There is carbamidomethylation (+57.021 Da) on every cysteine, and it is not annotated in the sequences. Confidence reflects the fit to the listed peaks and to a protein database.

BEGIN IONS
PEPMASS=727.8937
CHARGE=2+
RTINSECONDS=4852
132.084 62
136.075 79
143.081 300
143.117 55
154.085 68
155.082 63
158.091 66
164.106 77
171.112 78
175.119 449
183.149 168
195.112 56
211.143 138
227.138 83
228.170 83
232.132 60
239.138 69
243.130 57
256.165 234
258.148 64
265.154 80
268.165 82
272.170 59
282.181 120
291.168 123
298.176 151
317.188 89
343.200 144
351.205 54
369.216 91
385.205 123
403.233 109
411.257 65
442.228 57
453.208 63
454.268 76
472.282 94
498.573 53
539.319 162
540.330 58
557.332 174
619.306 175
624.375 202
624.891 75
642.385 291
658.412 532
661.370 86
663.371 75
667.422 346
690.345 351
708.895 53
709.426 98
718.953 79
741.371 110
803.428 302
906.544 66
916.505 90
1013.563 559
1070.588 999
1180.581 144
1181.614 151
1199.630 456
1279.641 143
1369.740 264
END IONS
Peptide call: not identified
Neutral mass: 1453.773 Da

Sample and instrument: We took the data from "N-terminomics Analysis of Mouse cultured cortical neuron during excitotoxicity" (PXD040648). Biological source: Mus musculus. The study asks which neuronal proteins are proteolytically processed during glutamate-induced excitotoxicity, using N-terminomics (TAILS) on cultured mouse cortical neurons. Untreated neurons and neurons treated with 100 µM glutamate, with or without 20 µM calpeptin, for 30 or 240 min were differentially dimethyl-labelled and combined 1:1, in three biological replicates. These runs appear to be fractions of a calpeptin plus glutamate, 240 min, replicate 3 mix. Conditions of this sample: strain: C57BL/6; material: primary cortical neurons (embryonic, 7 days in vitro); medium: neurobasal medium with B27; extract: N-terminal peptide enrichment (TAILS); fraction: fraction 1. Proteolysis was carried out with trypsin. Acquisition details: instrument LTQ Orbitrap, fragmentation HCD.